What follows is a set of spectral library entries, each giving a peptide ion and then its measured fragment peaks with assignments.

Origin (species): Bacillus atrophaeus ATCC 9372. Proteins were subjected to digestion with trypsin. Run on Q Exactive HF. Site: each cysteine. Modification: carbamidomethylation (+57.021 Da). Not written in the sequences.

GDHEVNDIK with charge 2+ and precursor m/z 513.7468
72.0815 16 Imm-V
84.0814 49 Imm-K-NH3
86.0969 100 Imm-L/I
97.8726 12
110.0716 73 Imm-H
128.9935 12
129.1023 88 y1-H2O
130.0863 46 y1-NH3
136.0760 59
147.1128 83 y1
161.7931 13
164.2940 13
175.1187 17
185.1027 89
249.1593 72
250.1663 15
260.1968 89 y2
292.1023 22 b3-H2O
305.0168 19
310.1126 29 b3
322.9732 15
360.9158 16
378.8837 20
396.8975 33
427.7212 18 y7++
439.1563 37 b4
454.8991 26
470.4239 16
472.8753 54
485.3205 19
490.8851 70
491.8805 18
538.2259 29 b5
595.2408 19
648.3465 30
717.3806 20 y6
749.4066 38
767.2911 41 b7
Confidence in the match: 99%

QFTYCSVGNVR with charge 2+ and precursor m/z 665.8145
110.0710 35
120.0806 38 Imm-F
129.1021 82
136.0755 61 Imm-Y
147.1127 32
162.3711 16
175.1178 32 y1
204.1340 29
212.6495 16
215.1389 20
220.6195 16
230.1293 24
276.1353 18 b2
359.1729 16 b3-H2O
445.2489 40 y4
477.2162 22
488.6999 19
631.3486 64 y6
632.3427 25
648.3101 22
656.8105 53 precursor-H2O++
791.3826 100 y7
792.3956 25
877.9512 31
954.4420 49 y8
1055.4930 71 y9
Confidence in the match: 99%

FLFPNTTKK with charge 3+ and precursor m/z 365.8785
78.0148 2
82.0271 1
84.0448 2
84.0812 10 Imm-K-NH3
86.0969 35 Imm-L/I
94.9995 2
99.4581 2
101.0601 2
110.9322 1
115.0753 1
120.0808 100 Imm-F
129.1022 15 y1-H2O
130.0863 6 y1-NH3
131.2245 1
136.0754 2
143.1180 11
147.1130 8 y1
171.1125 3
173.1279 3
199.1803 5
201.1236 2
212.1036 4 internal PN
217.1339 3
227.1740 2
230.1497 3 y4-H2O++
233.1643 32 a2
235.0081 2
244.1658 3
254.8669 2
261.1589 6 b2
270.9485 8
272.9469 3
278.1530 2
313.1486 2 internal PNT
313.1861 2
317.2174 2
335.6989 4 y6-H2O++
336.1927 3 y6-NH3++
344.7028 17 y6++
346.9242 3
406.2206 2
418.2354 5 y7++
477.3029 4 y4
506.2645 3
531.3459 2
541.3366 2
542.2886 3
559.3456 6
573.3315 2 y5-H2O
591.3499 7 y5
620.4654 2
670.3922 2 y6-H2O
686.2023 2
688.3962 14 y6
855.8525 2
937.4628 2
Confidence in the match: 99%